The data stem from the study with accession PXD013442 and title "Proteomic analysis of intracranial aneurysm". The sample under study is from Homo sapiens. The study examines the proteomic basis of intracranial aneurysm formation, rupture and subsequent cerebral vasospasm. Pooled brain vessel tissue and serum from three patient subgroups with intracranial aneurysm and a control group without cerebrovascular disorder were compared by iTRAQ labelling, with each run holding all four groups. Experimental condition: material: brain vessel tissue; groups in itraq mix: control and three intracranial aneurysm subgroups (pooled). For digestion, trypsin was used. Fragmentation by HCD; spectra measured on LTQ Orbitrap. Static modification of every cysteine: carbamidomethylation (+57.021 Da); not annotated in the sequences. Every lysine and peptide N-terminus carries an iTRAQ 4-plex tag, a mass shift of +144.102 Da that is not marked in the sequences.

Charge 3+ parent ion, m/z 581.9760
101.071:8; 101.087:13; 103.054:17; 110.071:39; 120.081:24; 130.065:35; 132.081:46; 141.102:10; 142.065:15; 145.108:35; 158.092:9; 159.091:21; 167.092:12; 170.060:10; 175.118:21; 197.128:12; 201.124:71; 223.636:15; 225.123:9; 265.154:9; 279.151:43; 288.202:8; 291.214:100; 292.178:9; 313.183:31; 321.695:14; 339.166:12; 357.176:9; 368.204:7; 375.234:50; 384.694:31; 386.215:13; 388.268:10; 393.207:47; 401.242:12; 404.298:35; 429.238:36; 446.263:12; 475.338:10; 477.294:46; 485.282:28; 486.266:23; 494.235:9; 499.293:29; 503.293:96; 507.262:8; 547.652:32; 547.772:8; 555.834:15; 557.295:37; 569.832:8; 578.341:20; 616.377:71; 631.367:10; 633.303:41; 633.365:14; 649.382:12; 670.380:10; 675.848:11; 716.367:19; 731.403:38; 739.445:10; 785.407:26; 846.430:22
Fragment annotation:
175.118: y1 +R
288.202: y2 +I
375.234: y3 +S
503.293: y4 +Q
616.377: y5 +L
731.403: y6 +D
846.430: y7 +D
292.178: b1 +F
429.238: b2 +H
557.295: b3 +Q
279.151: b3²⁺
670.380: b4 +L
785.407: b5 +D
393.207: b5²⁺
507.262: b7²⁺ +ID
158.092: y1-NH3
485.282: y4-H2O
486.266: y4-NH3
384.694: b5-NH3²⁺
401.242: a2
201.124: internal-SI
357.176: internal-QLD
494.235: internal-HQLD
101.071: imm Q
110.071: imm H
120.081: imm F
145.108: intact tag
Likeliest peptide: FHQLDIDDLQSIR (0.99)
PTMs: only the fixed ones | Error: -0.7 ppm | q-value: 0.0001 | Observed mass: 1742.906 Da | Residues the ladder does not order: none